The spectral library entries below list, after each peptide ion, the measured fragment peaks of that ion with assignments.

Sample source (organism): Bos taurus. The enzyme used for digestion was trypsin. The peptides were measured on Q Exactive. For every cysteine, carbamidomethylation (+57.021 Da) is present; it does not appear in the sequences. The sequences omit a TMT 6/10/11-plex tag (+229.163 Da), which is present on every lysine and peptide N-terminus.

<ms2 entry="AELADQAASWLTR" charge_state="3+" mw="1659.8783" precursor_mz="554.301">
<productMz>101.071 115.050 115.086 120.081 133.061 158.092 159.076 159.091 175.119 187.071 226.082 230.170 244.092 246.124 259.140 274.118 276.166 301.208 307.689 327.145 365.203 372.225 389.250 402.254 429.220 430.249 464.750 515.340 525.322 543.333 575.329 576.319 614.370 662.361 729.397 733.398 746.424 804.436 857.455 915.467</productMz>
<intensity>29.5 6.2 6.0 12.7 34.6 6.3 5.8 46.6 35.7 23.2 6.2 13.8 25.8 9.6 12.8 15.5 18.6 10.8 12.3 9.4 11.7 8.2 27.1 7.2 10.7 67.6 6.7 12.2 5.9 100.0 23.7 5.7 76.2 60.4 60.9 61.7 8.4 36.4 18.7 7.8</intensity>
<annotation>"immonium Q" "" "" "" "" "y1-NH3+" "int AS" "immonium W" "y1+" "int AD" "" "whole tag" "int DQ" "int SW-CO" "y2-NH3+" "int SW" "y2+" "b1+" "" "" "" "y3-NH3+" "y3+" "a2+" "" "b2+" "" "a3+" "b3-H2O+" "b3+" "y4+" "" "b4+" "y5+" "b5+" "y6+" "" "y7+" "b6+" "y8-NH3+"</annotation>
</ms2>
Conf.: 0.99

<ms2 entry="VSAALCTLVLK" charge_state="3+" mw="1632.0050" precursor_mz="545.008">
<productMz>102.055 110.071 120.080 133.043 136.076 153.065 166.086 171.076 185.164 187.143 230.170 231.112 237.167 248.180 277.117 285.694 329.238 336.219 370.728 376.275 400.276 412.247 420.305 433.298 454.791 473.328 487.306 489.359 558.344 588.426 610.411 667.433 671.427 701.514 740.447 789.437 796.480 831.459 914.492 932.509</productMz>
<intensity>17.4 11.4 59.7 28.9 10.9 8.4 12.6 7.6 11.0 7.8 54.6 8.0 9.3 10.4 10.3 7.9 12.9 10.3 13.6 95.5 17.5 12.8 13.7 8.7 8.5 37.4 21.1 100.0 87.9 51.5 9.1 10.4 42.4 11.0 18.9 13.0 10.1 12.4 17.6 12.7</intensity>
<annotation>"" "" "" "immonium C(cam)" "" "" "" "" "" "" "whole tag" "" "" "" "" "" "b1+" "" "" "y1+" "" "" "" "" "" "" "b3+" "y2+" "b4+" "y3+" "" "" "b5+" "y4+" "" "" "" "b6+" "b7-H2O+" "b7+"</annotation>
</ms2>
Conf.: 0.98

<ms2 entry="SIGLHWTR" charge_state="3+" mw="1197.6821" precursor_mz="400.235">
<productMz>110.071 112.087 115.086 116.070 120.080 136.076 158.092 159.091 175.119 199.180 201.649 227.175 230.170 248.181 257.170 259.139 271.176 276.166 289.208 296.150 300.156 301.209 317.202 324.145 343.255 366.250 372.280 376.275 384.260 430.285 462.245 472.296 487.307 513.337 571.364 572.396 599.304 600.391 684.445 769.411</productMz>
<intensity>100.0 3.0 2.2 3.6 2.2 2.8 5.4 9.4 40.9 5.9 3.1 3.1 13.1 3.3 6.6 2.5 4.2 9.7 2.9 2.9 16.5 2.6 10.3 3.7 2.4 3.4 3.1 8.8 2.3 8.1 32.5 8.5 37.8 3.5 5.1 11.8 8.4 16.1 1.8 2.8</intensity>
<annotation>"immonium H" "immonium R-NH3" "" "" "" "" "y1-NH3+" "immonium W" "y1+" "" "" "" "whole tag" "" "" "y2-NH3+" "" "y2+" "a1+" "int HW-CO" "y4++" "" "b1+" "int HW" "" "" "" "" "" "b2+" "y3+" "" "b3+" "" "" "a4+" "y4+" "b4+" "" "y6+"</annotation>
</ms2>
Conf.: 0.99